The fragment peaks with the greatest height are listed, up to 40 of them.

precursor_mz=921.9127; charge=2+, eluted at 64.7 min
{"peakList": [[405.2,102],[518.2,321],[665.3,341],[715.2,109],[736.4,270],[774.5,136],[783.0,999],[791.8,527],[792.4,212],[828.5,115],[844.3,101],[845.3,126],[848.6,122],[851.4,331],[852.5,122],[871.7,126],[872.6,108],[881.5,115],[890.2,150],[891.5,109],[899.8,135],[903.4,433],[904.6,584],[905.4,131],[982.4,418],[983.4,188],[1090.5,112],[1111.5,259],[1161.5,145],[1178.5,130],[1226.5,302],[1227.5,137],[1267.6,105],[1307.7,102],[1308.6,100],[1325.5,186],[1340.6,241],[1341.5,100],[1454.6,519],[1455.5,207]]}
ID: FIQNNDEMDAFLEEK [99%]
Mass error: -1.8 ppm | Intensity explained: 68% | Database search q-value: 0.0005
Fragment matches: y3 405.2; y4 518.2; y5 665.3; b6-17 715.2; y6 736.4; y13-18^2 783.0; y13^2 791.8; b7-17 844.3; y14^2 848.6; y7 851.4; y7+i 852.5; y8 982.4; y8+i 983.4; y9 1111.5; b10-17 1161.5; b10 1178.5; y10 1226.5; y10+i 1227.5; b11 1325.5; y11 1340.6; y11+i 1341.5; y12 1454.6; y12+i 1455.5

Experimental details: Protease for the digest: trypsin. Instrument: LTQ Orbitrap Velos; fragmentation: CID. Expect fragment mass errors of up to 0.5 m/z.